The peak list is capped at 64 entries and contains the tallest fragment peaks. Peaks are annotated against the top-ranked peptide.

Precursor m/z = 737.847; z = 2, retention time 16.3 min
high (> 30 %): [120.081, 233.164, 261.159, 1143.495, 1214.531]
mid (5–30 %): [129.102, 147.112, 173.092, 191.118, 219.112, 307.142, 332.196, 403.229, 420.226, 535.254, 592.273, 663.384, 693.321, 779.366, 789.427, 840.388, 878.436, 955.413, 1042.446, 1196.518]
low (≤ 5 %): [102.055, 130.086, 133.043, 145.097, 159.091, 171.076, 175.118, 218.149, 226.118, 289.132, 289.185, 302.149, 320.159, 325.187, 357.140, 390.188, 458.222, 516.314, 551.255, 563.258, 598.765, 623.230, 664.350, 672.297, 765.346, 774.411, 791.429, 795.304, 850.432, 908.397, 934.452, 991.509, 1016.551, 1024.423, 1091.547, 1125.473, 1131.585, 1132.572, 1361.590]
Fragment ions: 147.112 -> y1, 307.142 -> y2, 420.226 -> y3, 535.254 -> y4, 592.273 -> y5, 693.321 -> y6, 840.388 -> y7, 955.413 -> y8, 1042.446 -> y9, 1143.495 -> y10, 1214.531 -> y11, 1361.590 -> y12, 261.159 -> b2, 332.196 -> b3, 129.102 -> y1-H2O, 130.086 -> y1-NH3, 289.132 -> y2-H2O, 1196.518 -> y11-H2O, 598.765 -> y11-H2O++, 672.297 -> y12-H2O++, 233.164 -> a2, 145.097 -> internal AT-CO, 173.092 -> internal AT, 191.118 -> internal FA-CO, 219.112 -> internal FA, 302.149 -> internal FAT-H2O, 320.159 -> internal FAT, 120.081 -> imm. F, 133.043 -> imm. C(cam)
Putative peptide: LFATSDFTGDLC(+57.02)K
Confidence: 0.99
Competing matches: nothing close
Formula: C65H99N15O22S | Calculated monoisotopic mass: 1473.6810 Da | Species: Dictyostelium discoideum | Neutral mass: 1473.679 Da | Stretches of unproven order: none
Likely also present: LGEHNIDVLEGNEQFINAAK/3 at m/z 737.71, with 218.149 -> y2, 289.185 -> y3, 403.229 -> y4, 516.314 -> y5, 551.255 -> b5, 663.384 -> y6, 779.366 -> b7, 878.436 -> b8, 1091.547 -> y10

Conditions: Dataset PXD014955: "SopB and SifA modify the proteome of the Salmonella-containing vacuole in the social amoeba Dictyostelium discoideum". The study covers Dictyostelium discoideum and Salmonella enterica subsp. enterica serovar Typhimurium str. 14028S. Vacuole-enriched fractions run on NuPAGE 4-12% gel, each lane cut into 10 slices, reduced, alkylated, in-gel trypsin digestion, C18 desalting; nano-LC (EASY-nLC 1000, 15 cm C18, 30 min gradient) on Q Exactive Plus, DDA top-10 HCD. Experimental condition: fraction: gel slice 1. Peptides were produced with trypsin as the protease. Precursor fragmentation: HCD.